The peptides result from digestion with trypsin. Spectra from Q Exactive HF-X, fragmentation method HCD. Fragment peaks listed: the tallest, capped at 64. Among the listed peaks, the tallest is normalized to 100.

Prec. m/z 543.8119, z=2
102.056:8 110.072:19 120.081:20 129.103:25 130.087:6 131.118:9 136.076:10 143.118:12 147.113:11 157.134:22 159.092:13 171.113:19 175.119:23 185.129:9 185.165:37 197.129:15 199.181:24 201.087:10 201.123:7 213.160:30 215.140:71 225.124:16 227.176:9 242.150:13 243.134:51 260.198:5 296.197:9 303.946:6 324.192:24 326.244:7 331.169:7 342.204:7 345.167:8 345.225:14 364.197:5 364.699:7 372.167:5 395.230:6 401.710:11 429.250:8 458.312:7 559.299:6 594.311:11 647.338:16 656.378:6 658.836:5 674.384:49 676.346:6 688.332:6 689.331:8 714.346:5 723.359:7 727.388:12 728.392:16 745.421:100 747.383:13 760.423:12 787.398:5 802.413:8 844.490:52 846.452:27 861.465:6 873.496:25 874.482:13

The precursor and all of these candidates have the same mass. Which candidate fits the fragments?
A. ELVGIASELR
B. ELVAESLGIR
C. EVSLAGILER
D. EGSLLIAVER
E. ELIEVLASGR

B, ELVAESLGIR. Compare the matched b and y ions: 5 for A, 8 for B, 1 for C, 1 for D and 3 for E.

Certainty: 99%
Peak labels: 175.119 y1, 345.225 y3, 458.312 y4, 674.384 y6, 745.421 y7, 844.490 y8, 243.134 b2, 342.204 b3, 656.378 y6-H2O, 728.392 y7-NH3, 364.699 y7-NH3^2+, 225.124 b2-H2O, 324.192 b3-H2O, 395.230 b4-H2O, 102.056 a1, 215.140 a2, 143.118 internal-VA-CO, 171.113 internal-VA, 185.165 internal-LV-CO, 201.087 internal-AE, 201.123 internal-SL, 213.160 internal-LV